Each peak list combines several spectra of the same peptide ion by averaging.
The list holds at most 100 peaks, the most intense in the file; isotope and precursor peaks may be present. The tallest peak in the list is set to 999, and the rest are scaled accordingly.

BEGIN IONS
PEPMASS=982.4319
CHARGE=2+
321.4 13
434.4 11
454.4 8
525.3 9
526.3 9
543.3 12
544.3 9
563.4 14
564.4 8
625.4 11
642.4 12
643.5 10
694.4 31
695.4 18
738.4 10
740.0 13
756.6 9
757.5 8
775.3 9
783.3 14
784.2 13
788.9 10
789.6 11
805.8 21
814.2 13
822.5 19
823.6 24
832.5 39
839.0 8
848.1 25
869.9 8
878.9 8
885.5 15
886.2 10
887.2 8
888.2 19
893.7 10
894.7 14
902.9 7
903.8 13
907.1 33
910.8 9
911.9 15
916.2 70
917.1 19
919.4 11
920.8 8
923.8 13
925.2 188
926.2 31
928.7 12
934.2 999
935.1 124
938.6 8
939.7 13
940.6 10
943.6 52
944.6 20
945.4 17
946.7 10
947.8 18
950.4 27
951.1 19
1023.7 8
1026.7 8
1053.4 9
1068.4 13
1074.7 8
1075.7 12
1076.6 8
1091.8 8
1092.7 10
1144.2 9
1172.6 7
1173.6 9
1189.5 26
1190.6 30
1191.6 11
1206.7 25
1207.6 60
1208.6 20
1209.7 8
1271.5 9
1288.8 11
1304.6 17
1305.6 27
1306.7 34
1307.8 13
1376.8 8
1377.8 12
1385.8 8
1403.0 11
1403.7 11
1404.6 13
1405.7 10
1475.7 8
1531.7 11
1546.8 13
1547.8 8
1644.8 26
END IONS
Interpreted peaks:
y_6+: 694.4
y_10+: 1189.5
y_11-H3PO4+: 1206.7
y_12-H3PO4+: 1305.6
y_15-H2O+: 1644.8
y_6+ isotope: 695.4
Possible peptides:
  ATESTAVDS(+79.97)EAKMEISSK [strong]
PTMs: phosphorylation on S9; Monoisotopic mass: 1962.8493 Da; Intensity explained: 5%

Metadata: This one is from Plasmodium falciparum. Fragmentation | CID. Fragment masses are of low resolution, good to about 0.5 m/z.